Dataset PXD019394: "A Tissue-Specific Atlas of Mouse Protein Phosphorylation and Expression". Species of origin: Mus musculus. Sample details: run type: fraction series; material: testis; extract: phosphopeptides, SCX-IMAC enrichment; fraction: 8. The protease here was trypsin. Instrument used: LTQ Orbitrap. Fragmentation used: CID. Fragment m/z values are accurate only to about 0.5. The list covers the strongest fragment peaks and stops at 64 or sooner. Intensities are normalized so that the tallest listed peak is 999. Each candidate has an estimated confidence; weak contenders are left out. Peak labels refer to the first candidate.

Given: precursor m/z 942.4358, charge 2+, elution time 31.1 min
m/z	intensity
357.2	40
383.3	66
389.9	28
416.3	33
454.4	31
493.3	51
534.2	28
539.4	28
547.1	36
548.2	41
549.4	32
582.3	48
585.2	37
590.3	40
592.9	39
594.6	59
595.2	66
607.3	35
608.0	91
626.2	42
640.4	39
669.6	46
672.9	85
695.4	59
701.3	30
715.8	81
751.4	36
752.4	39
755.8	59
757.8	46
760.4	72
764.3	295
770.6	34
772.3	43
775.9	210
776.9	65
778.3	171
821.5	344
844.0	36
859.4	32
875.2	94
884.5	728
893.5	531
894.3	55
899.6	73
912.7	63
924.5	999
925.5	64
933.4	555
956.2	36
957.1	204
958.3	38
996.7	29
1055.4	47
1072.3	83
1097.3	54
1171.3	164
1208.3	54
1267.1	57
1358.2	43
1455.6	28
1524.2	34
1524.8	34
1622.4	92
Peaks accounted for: 933.4 precursor-H2O++; 893.5 precursor-H3PO4++; 821.5 y15++; 764.3 y14++; 957.1 y8; 1171.3 y10; 1622.4 b15-H2O; 1072.3 y9; 715.8 y13++; 595.2 b6-NH3; 695.4 b7-H2O; 1097.3 b11-H2O; 1055.4 y9-NH3; 772.3 y7-H3PO4; 357.2 b3; 958.3 y8 isotope; 859.4 y8-H3PO4; 1455.6 b14-H2O
Hits:
#1 EINPSATVDSTETKS[Phospho]PK (fairly confident, 85%)
#2 EINPSATVDSTET[Phospho]KSPK (doubtful, 10%)
Positional isomers that this scan does not fully resolve.
Modified residues: phosphorylation on S15 | Chemical formula: C75H127N20O34P | Precursor mass error: +0.5 ppm | Intensity explained: 40% | Cleavages seen: 6 of 16 | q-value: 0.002 | Protein match: Serine/threonine-protein kinase Nek1 (Nek1, P51954) | Protein positions: 811-827 | Protein's organism: Mus musculus | Measured neutral mass: 1882.857 Da | Stretches of unproven order: E1-I2, S5-T7, S10-K17